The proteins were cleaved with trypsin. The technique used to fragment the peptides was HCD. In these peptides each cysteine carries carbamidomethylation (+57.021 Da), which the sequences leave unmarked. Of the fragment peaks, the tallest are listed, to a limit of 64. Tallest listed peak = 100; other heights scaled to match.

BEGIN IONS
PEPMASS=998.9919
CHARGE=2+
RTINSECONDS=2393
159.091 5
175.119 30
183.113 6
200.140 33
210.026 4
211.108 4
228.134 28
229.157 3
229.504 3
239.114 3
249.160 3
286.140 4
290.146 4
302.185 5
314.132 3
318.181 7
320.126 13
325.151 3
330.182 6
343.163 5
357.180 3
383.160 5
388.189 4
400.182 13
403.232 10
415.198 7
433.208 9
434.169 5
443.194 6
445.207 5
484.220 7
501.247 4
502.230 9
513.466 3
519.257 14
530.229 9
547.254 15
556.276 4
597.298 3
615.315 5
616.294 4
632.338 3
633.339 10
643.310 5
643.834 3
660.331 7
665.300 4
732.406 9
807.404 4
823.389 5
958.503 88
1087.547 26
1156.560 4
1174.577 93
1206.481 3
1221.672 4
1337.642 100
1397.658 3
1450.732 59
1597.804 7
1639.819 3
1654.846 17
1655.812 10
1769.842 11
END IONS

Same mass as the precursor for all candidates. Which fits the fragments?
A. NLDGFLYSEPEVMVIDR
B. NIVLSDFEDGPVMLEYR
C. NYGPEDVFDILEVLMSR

NLDGFLYSEPEVMVIDR, listed as A. Matches among the b and y ions: 17 for A, 3 for B and 1 for C.

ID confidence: 99%
Annotated peaks: y1 175.119; a2 200.140; b2-NH3 211.108; b2 228.134; LDG internal 286.140; y2 290.146; SEP internal 314.132; GFL internal 318.181; DGF internal 320.126; b3-H2O 325.151; VMV internal 330.182; b3 343.163; b4-NH3 383.160; b4 400.182; y3 403.232; LDGF internal 433.208; a5 519.257; b5-NH3 530.229; b5 547.254; a6 632.338; y5 633.339; b6-NH3 643.310; b6 660.331; y6 732.406; y8 958.503; y9 1087.547; y10-H2O 1156.560; y10 1174.577; y11 1337.642; y12 1450.732; y13 1597.804; y15 1769.842